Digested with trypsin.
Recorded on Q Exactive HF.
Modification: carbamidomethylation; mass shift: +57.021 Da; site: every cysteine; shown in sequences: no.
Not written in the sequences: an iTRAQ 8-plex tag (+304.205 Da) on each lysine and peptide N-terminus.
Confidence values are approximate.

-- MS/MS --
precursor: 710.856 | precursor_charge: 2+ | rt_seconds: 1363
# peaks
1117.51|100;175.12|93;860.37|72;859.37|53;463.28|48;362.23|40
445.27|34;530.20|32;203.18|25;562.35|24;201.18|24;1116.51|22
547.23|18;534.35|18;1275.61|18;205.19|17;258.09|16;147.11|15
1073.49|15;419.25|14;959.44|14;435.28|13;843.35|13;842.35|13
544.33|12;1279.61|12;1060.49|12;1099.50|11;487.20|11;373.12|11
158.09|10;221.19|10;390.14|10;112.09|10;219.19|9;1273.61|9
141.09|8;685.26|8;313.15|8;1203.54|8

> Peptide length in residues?
It has 11 residues.

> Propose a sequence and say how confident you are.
{"GTVPGGTPCDR": "99%"}

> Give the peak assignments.
112.09 is imm R-NH3; 158.09 is y1-NH3; 175.12 is y1; 258.09 is int. PC; 313.15 is int. PGGT; 362.23 is b1; 373.12 is int. PCD; 435.28 is a2; 445.27 is b2-H2O; 463.28 is b2; 530.20 is y4-NH3; 534.35 is a3; 544.33 is b3-H2O; 547.23 is y4; 562.35 is b3; 842.35 is y8-NH3; 843.35 is y8-NH3+i; 859.37 is y8

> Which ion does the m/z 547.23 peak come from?
Ion y4 is the peak at m/z 547.23: the last 4 residues (PCDR), charge 1+.

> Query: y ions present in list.
y1, y4 and y8.

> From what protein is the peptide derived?
Laminin subunit beta 2 (A0A8C2SJ17), residues 528 to 538; it is shared, with other genes numbering 1.

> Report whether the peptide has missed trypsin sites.
Missed sites: 0.